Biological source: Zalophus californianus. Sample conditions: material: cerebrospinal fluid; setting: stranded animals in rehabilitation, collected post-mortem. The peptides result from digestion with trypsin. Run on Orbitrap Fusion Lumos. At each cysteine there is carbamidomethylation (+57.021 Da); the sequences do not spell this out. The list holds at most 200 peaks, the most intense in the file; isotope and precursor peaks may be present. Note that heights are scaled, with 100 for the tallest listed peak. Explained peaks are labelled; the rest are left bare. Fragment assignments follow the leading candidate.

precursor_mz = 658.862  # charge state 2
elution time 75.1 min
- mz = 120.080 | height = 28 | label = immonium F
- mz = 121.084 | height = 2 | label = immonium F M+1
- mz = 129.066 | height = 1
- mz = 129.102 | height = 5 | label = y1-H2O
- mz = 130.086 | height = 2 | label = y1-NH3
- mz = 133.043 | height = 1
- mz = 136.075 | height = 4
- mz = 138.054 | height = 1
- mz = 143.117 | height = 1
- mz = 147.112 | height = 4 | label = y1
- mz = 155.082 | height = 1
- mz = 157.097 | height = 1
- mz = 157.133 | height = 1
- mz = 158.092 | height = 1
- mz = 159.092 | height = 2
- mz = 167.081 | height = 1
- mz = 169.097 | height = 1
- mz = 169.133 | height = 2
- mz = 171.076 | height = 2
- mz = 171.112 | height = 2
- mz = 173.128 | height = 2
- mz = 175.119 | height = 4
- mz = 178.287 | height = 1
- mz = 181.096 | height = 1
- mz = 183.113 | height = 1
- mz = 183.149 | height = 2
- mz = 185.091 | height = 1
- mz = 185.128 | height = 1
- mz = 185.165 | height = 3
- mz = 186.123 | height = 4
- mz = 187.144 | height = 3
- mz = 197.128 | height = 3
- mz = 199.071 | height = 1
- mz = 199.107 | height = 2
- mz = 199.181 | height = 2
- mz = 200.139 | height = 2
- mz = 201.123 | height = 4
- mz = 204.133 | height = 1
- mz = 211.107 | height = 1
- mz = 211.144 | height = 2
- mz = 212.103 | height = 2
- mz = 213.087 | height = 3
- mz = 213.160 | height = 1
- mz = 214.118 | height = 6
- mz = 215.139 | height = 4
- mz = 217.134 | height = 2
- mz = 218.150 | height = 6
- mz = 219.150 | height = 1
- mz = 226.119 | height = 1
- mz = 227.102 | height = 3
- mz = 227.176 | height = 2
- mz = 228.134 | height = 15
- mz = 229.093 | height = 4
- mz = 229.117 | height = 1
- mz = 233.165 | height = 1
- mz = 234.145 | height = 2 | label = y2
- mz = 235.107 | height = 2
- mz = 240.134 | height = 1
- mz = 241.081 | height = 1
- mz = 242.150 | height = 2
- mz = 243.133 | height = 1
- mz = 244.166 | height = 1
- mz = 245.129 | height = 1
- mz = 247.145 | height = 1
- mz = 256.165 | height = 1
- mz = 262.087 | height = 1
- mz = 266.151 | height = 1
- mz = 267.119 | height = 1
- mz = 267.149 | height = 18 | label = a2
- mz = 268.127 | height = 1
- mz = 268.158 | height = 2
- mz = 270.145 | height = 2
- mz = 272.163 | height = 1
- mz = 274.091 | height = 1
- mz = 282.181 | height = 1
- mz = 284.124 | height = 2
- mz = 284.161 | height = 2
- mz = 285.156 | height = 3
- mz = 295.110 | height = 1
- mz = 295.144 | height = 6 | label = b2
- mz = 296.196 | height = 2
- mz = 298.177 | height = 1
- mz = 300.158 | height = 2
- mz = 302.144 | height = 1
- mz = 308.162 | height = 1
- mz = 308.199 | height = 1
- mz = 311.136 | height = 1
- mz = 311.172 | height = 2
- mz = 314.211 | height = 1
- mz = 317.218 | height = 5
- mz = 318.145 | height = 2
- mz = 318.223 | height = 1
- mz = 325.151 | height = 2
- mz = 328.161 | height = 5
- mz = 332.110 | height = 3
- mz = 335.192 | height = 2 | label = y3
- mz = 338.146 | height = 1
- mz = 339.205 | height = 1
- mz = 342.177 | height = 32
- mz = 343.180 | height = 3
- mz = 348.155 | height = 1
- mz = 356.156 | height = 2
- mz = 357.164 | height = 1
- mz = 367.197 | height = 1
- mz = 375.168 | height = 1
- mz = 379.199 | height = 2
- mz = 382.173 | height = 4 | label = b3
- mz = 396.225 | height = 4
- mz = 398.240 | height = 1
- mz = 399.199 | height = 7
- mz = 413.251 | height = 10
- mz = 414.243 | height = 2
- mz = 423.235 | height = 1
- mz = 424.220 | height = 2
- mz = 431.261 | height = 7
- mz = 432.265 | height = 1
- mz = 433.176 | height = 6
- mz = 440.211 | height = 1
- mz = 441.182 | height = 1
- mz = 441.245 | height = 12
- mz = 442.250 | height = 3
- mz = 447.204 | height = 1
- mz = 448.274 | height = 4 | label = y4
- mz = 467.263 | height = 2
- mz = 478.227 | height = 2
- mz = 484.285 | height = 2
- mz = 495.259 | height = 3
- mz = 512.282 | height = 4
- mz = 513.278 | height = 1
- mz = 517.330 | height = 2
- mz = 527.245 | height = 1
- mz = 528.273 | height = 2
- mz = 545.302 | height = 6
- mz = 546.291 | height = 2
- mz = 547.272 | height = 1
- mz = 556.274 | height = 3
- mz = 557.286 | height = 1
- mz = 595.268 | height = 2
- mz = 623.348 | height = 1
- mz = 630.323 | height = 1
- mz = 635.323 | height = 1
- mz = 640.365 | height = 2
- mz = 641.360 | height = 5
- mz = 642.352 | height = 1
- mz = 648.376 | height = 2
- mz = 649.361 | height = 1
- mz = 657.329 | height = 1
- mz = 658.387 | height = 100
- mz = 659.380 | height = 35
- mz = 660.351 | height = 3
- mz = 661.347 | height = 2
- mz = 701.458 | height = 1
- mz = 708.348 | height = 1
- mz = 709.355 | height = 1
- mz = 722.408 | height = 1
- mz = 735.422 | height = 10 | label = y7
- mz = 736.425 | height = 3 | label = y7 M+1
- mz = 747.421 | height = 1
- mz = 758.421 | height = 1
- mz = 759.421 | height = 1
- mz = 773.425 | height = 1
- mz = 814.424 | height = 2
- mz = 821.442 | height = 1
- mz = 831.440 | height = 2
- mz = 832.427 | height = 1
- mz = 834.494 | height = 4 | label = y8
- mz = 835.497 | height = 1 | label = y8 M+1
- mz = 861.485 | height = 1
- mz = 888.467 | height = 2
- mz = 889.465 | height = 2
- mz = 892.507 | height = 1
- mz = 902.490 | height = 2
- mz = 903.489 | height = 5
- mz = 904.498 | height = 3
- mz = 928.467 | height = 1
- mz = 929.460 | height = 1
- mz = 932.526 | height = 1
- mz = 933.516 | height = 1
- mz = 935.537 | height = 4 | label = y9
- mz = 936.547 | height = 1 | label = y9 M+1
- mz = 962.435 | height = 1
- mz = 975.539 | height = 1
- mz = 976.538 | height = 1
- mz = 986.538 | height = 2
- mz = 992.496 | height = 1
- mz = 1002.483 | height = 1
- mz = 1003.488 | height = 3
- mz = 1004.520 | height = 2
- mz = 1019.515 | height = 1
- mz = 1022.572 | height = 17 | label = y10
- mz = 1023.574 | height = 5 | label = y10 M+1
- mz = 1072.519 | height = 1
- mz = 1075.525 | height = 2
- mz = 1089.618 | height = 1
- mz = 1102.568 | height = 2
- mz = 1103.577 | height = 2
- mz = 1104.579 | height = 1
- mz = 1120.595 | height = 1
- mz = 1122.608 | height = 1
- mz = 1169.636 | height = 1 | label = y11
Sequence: FFSTVSTVLTSK
Confidence in the match: almost certain, 99%
Chemical formula: C61H97N13O19
Calculated monoisotopic mass: 1315.7024 Da
Cleavages seen: 9 of 11
Taxon: Zalophus californianus
Measured neutral mass: 1315.709 Da
Residues the ladder does not order: S6-V8